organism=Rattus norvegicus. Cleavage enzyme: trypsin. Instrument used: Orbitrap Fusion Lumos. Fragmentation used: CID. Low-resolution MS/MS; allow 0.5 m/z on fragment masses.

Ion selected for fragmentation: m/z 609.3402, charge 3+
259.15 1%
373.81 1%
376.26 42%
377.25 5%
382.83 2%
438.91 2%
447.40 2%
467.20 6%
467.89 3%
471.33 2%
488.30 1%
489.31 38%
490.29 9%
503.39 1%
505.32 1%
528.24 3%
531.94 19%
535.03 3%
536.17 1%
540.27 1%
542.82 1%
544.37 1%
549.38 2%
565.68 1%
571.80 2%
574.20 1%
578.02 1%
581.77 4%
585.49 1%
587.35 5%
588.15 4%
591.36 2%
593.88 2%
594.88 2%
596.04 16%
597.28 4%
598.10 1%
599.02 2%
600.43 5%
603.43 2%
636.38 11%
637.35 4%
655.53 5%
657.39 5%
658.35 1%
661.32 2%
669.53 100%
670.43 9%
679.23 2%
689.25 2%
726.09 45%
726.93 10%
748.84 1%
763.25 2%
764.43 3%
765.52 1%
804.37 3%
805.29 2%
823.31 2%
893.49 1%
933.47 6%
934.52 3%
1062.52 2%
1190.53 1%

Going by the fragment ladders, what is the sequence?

The uncharged mass of the precursor at m/z 609.3402 (3+) is 1824.999 Da.

y series read C-terminus first; origin at water plus a proton (19.018):
y1 376.26: +357.24 = K(+229.16)
y2 489.31: +113.05 = L/I
y3 636.38: +147.07 = F
y4 764.43: +128.05 = Q
From the last y ion to the whole peptide (MH+): 1061.58 = a gap, not read here

b-ion series, N-terminus onward, starting at 1.007 (a proton):
b? 528.24: +527.23 = a gap, not read here
b? 657.39: +129.15 = E
b? 804.37: +146.98 = F
b? 933.47: +129.10 = E
b? 1062.52: +129.05 = E
b? 1190.53: +128.01 = Q
Spacing between the final b ion and MH+ minus water: 617.47 = a gap, not read here

So far the sequence reads <gap 527.23>EFEEQFLK[TMT6plex], with masses in place of the unread parts. Any L could be I.

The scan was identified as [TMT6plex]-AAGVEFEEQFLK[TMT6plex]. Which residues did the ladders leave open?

[TMT6plex]-AAGV accounts for the 527.23 gap (calc. 527.327).
The whole peptide comes to 1825.003 Da, against 1824.999 measured.

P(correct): 99%
Explained peaks: 376.26 [y1]; 377.25 [y1 isotope]; 382.83 [y4++]; 467.20 [b7++]; 489.31 [y2]; 490.29 [y2 isotope]; 528.24 [b4]; 531.94 [b8++]; 596.04 [b9++]; 636.38 [y3]; 637.35 [y3 isotope]; 657.39 [b5]; 658.35 [b5 isotope]; 669.53 [b10++]; 726.09 [b11++]; 764.43 [y4]; 765.52 [y4 isotope]; 804.37 [b6]; 805.29 [b6 isotope]; 933.47 [b7]; 934.52 [b7 isotope]; 1062.52 [b8]; 1190.53 [b9]